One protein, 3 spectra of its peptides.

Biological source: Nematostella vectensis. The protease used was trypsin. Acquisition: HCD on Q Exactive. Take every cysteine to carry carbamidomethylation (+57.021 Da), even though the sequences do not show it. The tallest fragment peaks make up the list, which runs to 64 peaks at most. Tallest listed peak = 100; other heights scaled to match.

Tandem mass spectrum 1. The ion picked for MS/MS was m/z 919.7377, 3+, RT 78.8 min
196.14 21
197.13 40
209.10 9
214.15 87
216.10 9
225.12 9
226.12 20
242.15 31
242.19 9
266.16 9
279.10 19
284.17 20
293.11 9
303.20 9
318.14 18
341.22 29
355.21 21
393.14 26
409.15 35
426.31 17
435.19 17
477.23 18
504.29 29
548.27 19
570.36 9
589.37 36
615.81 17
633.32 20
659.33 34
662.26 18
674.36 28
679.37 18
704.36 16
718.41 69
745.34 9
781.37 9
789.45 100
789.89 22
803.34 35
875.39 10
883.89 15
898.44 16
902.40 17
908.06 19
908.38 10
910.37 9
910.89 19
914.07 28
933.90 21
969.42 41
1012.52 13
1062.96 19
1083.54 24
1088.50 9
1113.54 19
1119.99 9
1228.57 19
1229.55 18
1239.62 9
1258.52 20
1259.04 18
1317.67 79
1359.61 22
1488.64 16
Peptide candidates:
- QIYDNWATNYEMDTNSHGYVAHK (high, 99%)
Ion assignments: y2 284.17, y3 355.21, y6 674.36, y8 898.44, y10 1113.54, y11 1228.57, y12 1359.61, y13 1488.64, y16++ 933.90, y17++ 969.42, y21++ 1258.52, b2 242.15, y2-H2O 266.16, y10-H2O++ 548.27, b2-NH3 225.12, b6-NH3 803.34, b9-H2O 1088.50, a2 214.15, parent-NH3+++ 914.07, YDN internal 393.14

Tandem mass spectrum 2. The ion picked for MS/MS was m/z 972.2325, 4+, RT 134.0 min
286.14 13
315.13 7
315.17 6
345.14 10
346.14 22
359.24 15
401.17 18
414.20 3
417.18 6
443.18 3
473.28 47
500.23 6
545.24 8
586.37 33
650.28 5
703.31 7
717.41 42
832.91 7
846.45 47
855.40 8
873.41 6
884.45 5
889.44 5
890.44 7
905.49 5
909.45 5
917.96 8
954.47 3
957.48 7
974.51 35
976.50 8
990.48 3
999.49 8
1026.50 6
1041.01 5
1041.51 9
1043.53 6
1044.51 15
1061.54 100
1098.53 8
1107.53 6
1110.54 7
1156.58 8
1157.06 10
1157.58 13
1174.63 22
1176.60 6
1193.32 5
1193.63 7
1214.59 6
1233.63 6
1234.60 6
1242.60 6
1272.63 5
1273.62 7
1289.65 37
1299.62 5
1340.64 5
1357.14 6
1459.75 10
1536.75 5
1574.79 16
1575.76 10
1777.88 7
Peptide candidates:
- VMDAGAGTGIVGEHLQQLGYTNVDGLDISQEMLNIAR (high, 99%)
Ion assignments: y3 359.24, y4 473.28, y5 586.37, y6 717.41, y7 846.45, y8 974.51, y9 1061.54, y10 1174.63, y11 1289.65, y13 1459.75, y14 1574.79, y18++ 1026.50, b3 346.14, b4 417.18, b6 545.24, b8 703.31, b10 873.41, b16 1536.75, b17++ 832.91, b18 1777.88, b18++ 889.44, b19++ 917.96, b20++ 999.49, b23++ 1156.58, b25++ 1242.60, y8-NH3 957.48, y9-H2O 1043.53, y9-NH3 1044.51, y11-NH3 1272.63, b10-H2O 855.40, b11-H2O 954.47, b19-NH3++ 909.45, b20-H2O++ 990.48, b21-H2O++ 1041.01, b21-NH3++ 1041.51, b22-NH3++ 1098.53, VGE internal 286.14, DAGA internal 315.13, TNV internal 315.17, SQE internal 345.14, DGLD internal 401.17

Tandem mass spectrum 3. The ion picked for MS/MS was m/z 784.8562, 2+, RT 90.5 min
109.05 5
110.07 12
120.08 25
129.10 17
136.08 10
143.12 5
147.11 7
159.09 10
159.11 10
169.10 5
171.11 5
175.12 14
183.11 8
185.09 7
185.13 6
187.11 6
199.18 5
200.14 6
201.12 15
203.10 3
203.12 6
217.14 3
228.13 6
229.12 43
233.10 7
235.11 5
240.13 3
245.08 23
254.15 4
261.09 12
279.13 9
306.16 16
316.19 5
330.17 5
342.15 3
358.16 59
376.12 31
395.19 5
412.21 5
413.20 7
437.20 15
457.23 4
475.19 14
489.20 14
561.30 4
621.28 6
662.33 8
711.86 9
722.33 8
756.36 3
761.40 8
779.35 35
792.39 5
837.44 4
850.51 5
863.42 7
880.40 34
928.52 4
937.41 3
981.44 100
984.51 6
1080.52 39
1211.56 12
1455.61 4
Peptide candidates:
- IDEMVTTGTWEMR (high, 99%)
Ion assignments: y1 175.12, y2 306.16, y4 621.28, y5 722.33, y6 779.35, y7 880.40, y8 981.44, y9 1080.52, y10 1211.56, y12 1455.61, b2 229.12, b3 358.16, b4 489.20, a2 201.12, a3 330.17, TT-H2O internal 185.09, TT internal 203.10, EM-CO internal 233.10, DE internal 245.08, EM internal 261.09, DEM internal 376.12, DEMV internal 475.19, immonium W 159.09

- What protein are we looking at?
  Methyltransferase domain-containing protein (NEMVEDRAFT_v1g240279, A7RRY0).

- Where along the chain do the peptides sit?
  QIYDNWATNYEMDTNSHGYVAHK (24-46), VMDAGAGTGIVGEHLQQLGYTNVDGLDISQEMLNIAR (69-105), IDEMVTTGTWEMR (183-195).

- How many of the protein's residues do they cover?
  They account for 73 of the protein's 223 residues (33%).